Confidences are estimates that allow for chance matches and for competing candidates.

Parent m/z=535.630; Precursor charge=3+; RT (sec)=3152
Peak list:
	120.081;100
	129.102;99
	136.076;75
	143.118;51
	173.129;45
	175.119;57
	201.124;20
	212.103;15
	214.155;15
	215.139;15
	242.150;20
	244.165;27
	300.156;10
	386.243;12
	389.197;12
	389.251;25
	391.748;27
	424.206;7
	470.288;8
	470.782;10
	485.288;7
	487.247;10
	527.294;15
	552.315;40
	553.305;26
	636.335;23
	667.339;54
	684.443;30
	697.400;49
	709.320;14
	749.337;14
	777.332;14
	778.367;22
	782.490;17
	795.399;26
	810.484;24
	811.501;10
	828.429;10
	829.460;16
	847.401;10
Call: LQRIEGLQDYTIR
Match confidence: very high, 99%
Calculated mass: 1603.8682 Da
Share of listed intensity explained: 44%
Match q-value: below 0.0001
Organism: Mus musculus
Measured neutral mass: 1603.868 Da
Ion assignments: 136.08 [immonium Y] | 175.12 [y1] | 214.16 [a2] | 215.14 [int. TI] | 242.15 [b2] | 300.16 [int. IEG] | 389.20 [y6-H2O++] | 389.25 [y3] | 527.29 [int. QRIE] | 552.32 [y4] | 667.34 [y5] | 697.40 [b6] | 778.37 [y6-NH3] | 782.49 [a7] | 795.40 [y6] | 810.48 [b7]

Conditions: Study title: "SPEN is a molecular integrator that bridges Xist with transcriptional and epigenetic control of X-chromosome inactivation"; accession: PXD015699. Sample species: Mus musculus. Sample details: material: nuclear extract; extract: GFP-trap immunoprecipitate. For digestion, trypsin was used. Setup: Q Exactive HF-X, HCD.